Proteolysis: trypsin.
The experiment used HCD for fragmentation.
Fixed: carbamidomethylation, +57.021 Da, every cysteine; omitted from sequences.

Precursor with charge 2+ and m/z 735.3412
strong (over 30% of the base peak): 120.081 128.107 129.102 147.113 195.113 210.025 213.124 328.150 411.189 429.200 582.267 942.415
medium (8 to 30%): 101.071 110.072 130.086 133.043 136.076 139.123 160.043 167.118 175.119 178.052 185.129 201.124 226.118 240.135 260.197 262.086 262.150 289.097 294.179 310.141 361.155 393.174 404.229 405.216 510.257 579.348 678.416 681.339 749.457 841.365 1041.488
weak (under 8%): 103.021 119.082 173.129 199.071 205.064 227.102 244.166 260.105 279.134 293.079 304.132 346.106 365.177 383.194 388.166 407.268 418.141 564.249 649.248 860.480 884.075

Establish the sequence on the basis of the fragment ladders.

The neutral mass of the precursor (m/z 735.3412, 2+) is 1468.668 Da.

y ladder from the C-terminus, baseline water + proton = 19.018:
y1 147.113: +128.095 = K
y2 294.179: +147.066 = F
y4 582.267: +288.088 = tentatively C(+57.02) + Q, order unknown
y5 681.339: +99.072 = V
y6 841.365: +160.026 = C(+57.02)
y7 942.415: +101.050 = T
y8 1041.488: +99.073 = V
Difference between MH+ and the last y ion: 428.19 = residues left unassigned

Beginning at a proton (1.007), read the b ions from the N-terminus:
b? 213.124: +212.117 = residues left unassigned
b? 328.150: +115.026 = D
b? 429.200: +101.050 = T

Putting the steps together: <212.117>DTVTCV<288.088>FK. This is not a full sequence.

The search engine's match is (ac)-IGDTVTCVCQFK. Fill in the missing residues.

(ac)-IG weighs 212.116, for the gap of 212.117.
C(cam)Q weighs 288.089, for the gap of 288.088.
Whole peptide: calculated 1468.669 Da, measured 1468.668.

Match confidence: 99%
What each peak is: Q immonium = 101.071, F immonium = 120.081, a1 = 128.107, y1-H2O = 129.102, y1-NH3 = 130.086, C(cam) immonium = 133.043, y1 = 147.113, int TV-CO = 173.129, a2 = 185.129, b2-H2O = 195.113, int TV = 201.124, b2 = 213.124, int CV = 260.105, int TC = 262.086, int CQ = 289.097, y2 = 294.179, b3-H2O = 310.141, b3 = 328.150, int VTC = 361.155, int VCQ = 388.166, y3-H2O = 404.229, y3-NH3 = 405.216, b4-H2O = 411.189, b4 = 429.200, b5-H2O = 510.257, y4 = 582.267, y5 = 681.339, y6 = 841.365, y7 = 942.415, y8 = 1041.488